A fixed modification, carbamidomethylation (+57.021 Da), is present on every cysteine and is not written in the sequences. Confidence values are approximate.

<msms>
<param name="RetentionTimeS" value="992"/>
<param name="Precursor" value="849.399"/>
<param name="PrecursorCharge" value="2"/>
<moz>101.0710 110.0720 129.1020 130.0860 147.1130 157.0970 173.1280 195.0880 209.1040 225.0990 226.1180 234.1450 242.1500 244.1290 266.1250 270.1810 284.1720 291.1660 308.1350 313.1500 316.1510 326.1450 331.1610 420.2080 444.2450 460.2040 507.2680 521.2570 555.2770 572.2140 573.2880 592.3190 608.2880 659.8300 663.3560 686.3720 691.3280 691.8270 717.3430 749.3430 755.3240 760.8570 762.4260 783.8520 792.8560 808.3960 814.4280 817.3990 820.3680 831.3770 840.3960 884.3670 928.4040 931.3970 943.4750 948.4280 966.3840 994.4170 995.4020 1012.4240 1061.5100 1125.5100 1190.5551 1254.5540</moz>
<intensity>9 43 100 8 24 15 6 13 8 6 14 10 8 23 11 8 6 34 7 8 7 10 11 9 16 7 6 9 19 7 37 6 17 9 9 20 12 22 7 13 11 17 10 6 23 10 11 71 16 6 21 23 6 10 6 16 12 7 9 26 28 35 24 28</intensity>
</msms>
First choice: ISDKELQEM[+15.9949]STEGSK
Posterior probability: 99%
Calculated monoisotopic mass: 1696.7825 Da
Intensity explained: 79%
Cleavages seen: 14 of 14
Specificity: one end was not made by the enzyme
Order taken from the database: none
Identified fragments: 101.07 immonium Q | 129.10 y1-H2O | 130.09 y1-NH3 | 147.11 y1 | 173.13 a2 | 234.15 y2 | 242.15 internal LQ | 244.13 internal DK | 291.17 y3 | 313.15 internal SDK-H2O | 316.15 b3 | 331.16 internal SDK | 420.21 y4 | 444.25 b4 | 460.20 internal SDKE | 521.26 y5 | 555.28 b5-H2O | 573.29 b5 | 608.29 y6 | 659.83 y12-CH4SO^2 | 686.37 b6 | 691.33 y7-CH4SO | 691.83 y12^2 | 717.34 y13-CH4SO^2 | 749.34 y13^2 | 755.32 y7 | 760.86 y14-CH4SO^2 | 783.85 y14-H2O^2 | 792.86 y14^2 | 814.43 b7 | 817.40 p-CH4SO^2 | 820.37 y8-CH4SO | 840.40 p-H2O^2 | 884.37 y8 | 943.48 b8 | 948.43 y9-CH4SO | 994.42 y9-H2O | 995.40 y9-NH3 | 1012.42 y9 | 1061.51 y10-CH4SO | 1125.51 y10 | 1190.56 y11-CH4SO | 1254.55 y11

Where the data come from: For digestion, trypsin was used. Tandem mass spectra were obtained on Q Exactive HF-X.